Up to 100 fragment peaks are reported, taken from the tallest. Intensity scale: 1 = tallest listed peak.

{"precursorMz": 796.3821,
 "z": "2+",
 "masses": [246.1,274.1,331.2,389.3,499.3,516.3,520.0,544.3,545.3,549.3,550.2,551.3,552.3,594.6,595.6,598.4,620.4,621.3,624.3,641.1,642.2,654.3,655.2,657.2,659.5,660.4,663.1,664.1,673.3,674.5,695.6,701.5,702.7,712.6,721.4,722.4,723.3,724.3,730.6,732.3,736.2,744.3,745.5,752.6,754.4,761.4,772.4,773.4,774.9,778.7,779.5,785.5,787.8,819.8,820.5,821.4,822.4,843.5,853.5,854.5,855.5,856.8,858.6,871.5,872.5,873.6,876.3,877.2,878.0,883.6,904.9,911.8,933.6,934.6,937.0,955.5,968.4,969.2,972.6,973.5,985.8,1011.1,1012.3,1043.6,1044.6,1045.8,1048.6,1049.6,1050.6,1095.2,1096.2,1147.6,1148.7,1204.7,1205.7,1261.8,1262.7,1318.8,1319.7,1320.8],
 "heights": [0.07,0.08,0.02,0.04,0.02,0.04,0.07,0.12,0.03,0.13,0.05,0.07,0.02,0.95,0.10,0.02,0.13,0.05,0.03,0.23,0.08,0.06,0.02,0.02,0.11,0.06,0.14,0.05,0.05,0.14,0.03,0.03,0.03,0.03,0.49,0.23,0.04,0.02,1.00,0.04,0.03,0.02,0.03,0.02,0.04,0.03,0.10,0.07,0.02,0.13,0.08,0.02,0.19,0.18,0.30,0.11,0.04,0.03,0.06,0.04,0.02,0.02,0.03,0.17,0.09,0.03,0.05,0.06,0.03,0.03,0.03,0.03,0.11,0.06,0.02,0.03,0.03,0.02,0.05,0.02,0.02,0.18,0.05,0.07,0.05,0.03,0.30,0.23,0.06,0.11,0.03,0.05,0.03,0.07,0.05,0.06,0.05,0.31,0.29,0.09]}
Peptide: C[+57.0215]IGGGVDLVTAC[+57.0215]DVR
Probability: 99%
Monoisotopic mass: 1590.7494 Da
Precursor mass error: +0.1 ppm
Bond coverage: 11 of 14
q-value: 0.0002
Protein: Uncharacterized protein (CHLRE_10g463150v5, A0A2K3DC00)
Protein positions: 192-206
Organism: Chlamydomonas reinhardtii
Ion assignments: 246.1 = a2, 274.1 = b2 or y2, 331.2 = b3, 389.3 = y3, 516.3 = a6, 544.3 = b6, 545.3 = b6 isotope, 549.3 = y4, 550.2 = y4 isotope, 620.4 = y5, 621.3 = y5 isotope, 659.5 = b7, 660.4 = b7 isotope, 721.4 = y6, 722.4 = y6 isotope, 754.4 = b8-H2O, 772.4 = b8, 787.8 = precursor-H2O++, 820.5 = y7, 821.4 = y7 isotope, 843.5 = a9, 853.5 = b9-H2O, 854.5 = b9-H2O isotope, 871.5 = b9, 872.5 = b9 isotope, 933.6 = y8, 934.6 = y8 isotope, 972.6 = b10, 973.5 = b10 isotope, 1043.6 = b11, 1044.6 = b11 isotope, 1048.6 = y9, 1049.6 = y9 isotope, 1147.6 = y10, 1148.7 = y10 isotope, 1204.7 = y11, 1205.7 = y11 isotope, 1261.8 = y12, 1262.7 = y12 isotope, 1318.8 = y13, 1319.7 = y13 isotope

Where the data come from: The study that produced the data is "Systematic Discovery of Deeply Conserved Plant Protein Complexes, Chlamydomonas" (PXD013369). The material is from Chlamydomonas reinhardtii. Digestion enzyme: trypsin. Fragment tolerance: 0.5 m/z.